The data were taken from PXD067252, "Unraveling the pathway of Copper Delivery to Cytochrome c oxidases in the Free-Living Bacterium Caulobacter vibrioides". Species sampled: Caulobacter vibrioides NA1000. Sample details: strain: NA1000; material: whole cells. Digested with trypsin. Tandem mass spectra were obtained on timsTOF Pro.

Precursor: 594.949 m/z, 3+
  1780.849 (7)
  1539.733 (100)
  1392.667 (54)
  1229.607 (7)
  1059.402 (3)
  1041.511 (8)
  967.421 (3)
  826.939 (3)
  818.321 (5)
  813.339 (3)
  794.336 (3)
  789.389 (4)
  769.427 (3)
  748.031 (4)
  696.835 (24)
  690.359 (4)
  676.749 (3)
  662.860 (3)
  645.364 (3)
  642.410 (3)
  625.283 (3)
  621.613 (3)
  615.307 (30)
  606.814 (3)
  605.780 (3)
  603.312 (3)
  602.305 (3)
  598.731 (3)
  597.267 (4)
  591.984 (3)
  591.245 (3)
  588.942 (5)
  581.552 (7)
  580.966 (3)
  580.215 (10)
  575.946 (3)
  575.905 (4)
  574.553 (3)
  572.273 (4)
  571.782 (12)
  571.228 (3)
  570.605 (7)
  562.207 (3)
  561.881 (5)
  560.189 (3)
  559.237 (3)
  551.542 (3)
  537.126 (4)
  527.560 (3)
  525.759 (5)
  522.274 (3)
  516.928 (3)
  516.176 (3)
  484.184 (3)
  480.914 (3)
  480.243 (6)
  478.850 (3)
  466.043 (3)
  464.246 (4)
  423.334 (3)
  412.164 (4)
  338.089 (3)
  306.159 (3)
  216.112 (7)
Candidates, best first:
1) GWFYSTDHVDISLDK: fairly confident, 90%
Calculated mass: 1781.8261 Da
Cleavages seen: 7 of 14
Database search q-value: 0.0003
Species: Caulobacter vibrioides
Measured neutral mass: 1781.825 Da
Order not fixed by the main ion series: D7-V9, D10-K15
Matched peaks: y13 (1539.733); y12 (1392.667); y11^2+ (615.307); y12^2+ (696.835); y10^2+ (571.782); y9 (1041.511); y11 (1229.607); a2 (216.112); precursor-H2O^3+ (588.942); y6 (690.359); y14^3+ (575.946)